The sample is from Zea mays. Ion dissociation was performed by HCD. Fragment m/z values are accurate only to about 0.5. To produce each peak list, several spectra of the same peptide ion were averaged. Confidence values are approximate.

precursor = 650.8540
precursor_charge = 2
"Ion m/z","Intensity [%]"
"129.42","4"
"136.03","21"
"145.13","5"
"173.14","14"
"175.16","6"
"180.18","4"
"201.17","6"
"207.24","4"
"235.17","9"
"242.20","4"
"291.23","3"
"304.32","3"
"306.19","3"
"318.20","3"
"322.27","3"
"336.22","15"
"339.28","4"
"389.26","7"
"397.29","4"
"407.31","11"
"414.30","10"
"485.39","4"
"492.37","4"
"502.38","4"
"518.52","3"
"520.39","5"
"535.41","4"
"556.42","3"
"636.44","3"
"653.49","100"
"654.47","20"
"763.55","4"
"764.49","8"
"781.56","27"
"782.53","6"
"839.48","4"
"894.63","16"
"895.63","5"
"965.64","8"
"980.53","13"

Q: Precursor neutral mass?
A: 1299.693 Da, where the mass equals 2 times (m/z − 1.00728).

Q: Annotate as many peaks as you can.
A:
m/z 175.16: y1
m/z 414.30: y4
m/z 485.39: y5
m/z 556.42: y6
m/z 653.49: y7
m/z 781.56: y8
m/z 894.63: y9
m/z 965.64: y10
m/z 173.14: b2
m/z 336.22: b3
m/z 407.31: b4
m/z 520.39: b5
m/z 397.29: y4-NH3
m/z 636.44: y7-NH3
m/z 763.55: y8-H2O
m/z 764.49: y8-NH3
m/z 318.20: b3-H2O
m/z 389.26: b4-H2O
m/z 502.38: b5-H2O
m/z 145.13: a2
m/z 492.37: a5
m/z 136.03: Imm-Y
m/z 654.47: y7 isotope
m/z 782.53: y8 isotope
m/z 895.63: y9 isotope

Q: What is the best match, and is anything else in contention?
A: TAYALQPAAPAAR
Probability: 0.99
Alternative assignments: none

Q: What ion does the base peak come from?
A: m/z 653.49 corresponds to y7, i.e. the last 7 residues (PAAPAAR), charge 1+.

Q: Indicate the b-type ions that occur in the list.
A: b2, b3, b4 and b5.